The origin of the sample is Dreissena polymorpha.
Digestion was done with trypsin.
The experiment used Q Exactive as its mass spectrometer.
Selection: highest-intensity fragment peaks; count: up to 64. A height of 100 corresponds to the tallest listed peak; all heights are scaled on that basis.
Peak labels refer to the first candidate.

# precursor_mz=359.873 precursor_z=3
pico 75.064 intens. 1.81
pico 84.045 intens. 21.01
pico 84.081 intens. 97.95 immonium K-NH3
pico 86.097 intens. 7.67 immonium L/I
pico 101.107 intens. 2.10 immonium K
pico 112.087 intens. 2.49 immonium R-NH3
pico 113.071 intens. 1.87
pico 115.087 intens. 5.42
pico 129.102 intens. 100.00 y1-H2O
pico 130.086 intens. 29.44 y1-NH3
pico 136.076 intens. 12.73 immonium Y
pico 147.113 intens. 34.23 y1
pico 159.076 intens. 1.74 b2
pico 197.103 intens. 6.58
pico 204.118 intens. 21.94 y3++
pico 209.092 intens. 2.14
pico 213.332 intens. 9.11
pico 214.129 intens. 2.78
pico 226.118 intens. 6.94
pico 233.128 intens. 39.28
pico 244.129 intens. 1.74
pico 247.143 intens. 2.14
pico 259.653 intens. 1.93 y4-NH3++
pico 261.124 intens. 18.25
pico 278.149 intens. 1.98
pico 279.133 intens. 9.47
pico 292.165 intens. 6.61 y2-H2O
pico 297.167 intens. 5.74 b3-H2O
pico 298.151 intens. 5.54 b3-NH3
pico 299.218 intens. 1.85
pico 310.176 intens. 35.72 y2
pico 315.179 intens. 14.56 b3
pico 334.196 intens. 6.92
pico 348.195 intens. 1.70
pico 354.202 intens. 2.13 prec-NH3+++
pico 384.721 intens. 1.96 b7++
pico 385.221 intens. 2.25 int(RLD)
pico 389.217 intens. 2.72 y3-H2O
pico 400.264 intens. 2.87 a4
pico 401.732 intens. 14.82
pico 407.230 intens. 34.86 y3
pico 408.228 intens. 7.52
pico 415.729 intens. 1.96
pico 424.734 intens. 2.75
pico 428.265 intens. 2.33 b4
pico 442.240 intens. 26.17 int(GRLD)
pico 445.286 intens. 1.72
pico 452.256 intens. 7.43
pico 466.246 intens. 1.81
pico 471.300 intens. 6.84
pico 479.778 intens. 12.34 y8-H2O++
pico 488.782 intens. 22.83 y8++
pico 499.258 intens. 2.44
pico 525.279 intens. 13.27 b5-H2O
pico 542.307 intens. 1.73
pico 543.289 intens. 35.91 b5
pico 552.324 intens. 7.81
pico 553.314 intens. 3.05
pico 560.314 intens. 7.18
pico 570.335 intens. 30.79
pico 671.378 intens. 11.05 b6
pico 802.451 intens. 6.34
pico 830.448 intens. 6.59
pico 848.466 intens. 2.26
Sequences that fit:
1) TGRLDKPYK: confident, 99%
PTMs: none | Share of listed intensity explained: 68% | Bonds covered: 8 of 8 | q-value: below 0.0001 | Precursor neutral mass: 1076.597 Da